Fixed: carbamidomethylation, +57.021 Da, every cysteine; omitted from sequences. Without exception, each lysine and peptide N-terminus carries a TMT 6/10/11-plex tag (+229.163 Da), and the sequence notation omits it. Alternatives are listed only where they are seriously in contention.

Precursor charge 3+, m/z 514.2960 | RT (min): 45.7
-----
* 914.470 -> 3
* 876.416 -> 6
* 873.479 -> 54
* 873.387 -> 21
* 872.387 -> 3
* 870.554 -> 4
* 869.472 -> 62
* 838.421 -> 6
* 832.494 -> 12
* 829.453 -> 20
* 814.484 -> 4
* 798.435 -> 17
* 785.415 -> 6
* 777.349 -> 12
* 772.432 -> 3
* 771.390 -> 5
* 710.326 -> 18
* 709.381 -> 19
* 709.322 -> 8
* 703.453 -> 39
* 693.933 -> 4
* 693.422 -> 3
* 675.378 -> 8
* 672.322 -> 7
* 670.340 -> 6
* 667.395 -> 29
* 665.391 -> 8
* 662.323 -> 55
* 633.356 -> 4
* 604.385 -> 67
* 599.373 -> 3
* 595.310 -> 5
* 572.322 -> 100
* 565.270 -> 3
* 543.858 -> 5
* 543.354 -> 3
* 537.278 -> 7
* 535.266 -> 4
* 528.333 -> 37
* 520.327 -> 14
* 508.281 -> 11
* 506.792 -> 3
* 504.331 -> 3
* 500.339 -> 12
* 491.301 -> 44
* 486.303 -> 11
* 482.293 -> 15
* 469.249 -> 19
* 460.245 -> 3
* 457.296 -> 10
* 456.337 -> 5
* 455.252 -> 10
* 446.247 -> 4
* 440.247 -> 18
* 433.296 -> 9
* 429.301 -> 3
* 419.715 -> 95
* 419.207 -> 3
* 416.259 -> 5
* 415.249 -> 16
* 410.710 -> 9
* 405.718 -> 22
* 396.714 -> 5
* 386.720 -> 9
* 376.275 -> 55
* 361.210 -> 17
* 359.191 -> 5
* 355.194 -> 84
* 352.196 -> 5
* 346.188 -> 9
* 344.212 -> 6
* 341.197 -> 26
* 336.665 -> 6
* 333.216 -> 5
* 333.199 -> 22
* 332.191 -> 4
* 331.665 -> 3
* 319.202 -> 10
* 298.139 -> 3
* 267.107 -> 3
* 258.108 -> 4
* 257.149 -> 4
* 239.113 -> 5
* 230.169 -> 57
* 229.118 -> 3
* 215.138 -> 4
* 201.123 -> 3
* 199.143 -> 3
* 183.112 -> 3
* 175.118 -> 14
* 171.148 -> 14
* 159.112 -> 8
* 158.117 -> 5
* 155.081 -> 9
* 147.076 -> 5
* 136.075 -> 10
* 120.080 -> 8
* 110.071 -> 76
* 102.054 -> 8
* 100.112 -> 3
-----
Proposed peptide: NLDHEVLDK
Posterior probability: 99%
Next best: none in contention
Mods: only the fixed ones; Chemical formula: C62[13C]8H115N15[15N]2O21; Monoisotopic mass: 1539.8663 Da; Error: -0.1 ppm; Protein's organism: Felis catus; Precursor neutral mass: 1539.866 Da; Stretches of unproven order: none
What each peak is:
376.28	y1
491.30	y2
604.39	y3
703.45	y4
832.49	y5
344.21	b1
457.30	b2
572.32	b3
709.38	b4
355.19	b4++
838.42	b5
419.72	b5++
469.25	b6++
814.48	y5-H2O
346.19	b4-H2O++
410.71	b5-H2O++
460.25	b6-H2O++
429.30	a2
201.12	internal LD-CO
229.12	internal LD
239.11	internal HE-CO
267.11	internal HE
102.05	E immonium
110.07	H immonium
230.17	intact tag

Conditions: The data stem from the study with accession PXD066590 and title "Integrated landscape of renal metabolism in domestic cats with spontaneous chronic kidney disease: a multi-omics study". The sample was obtained from Felis catus. Sample details: material: kidney cortex. Cleaved with trypsin. The data come from Orbitrap Fusion Lumos.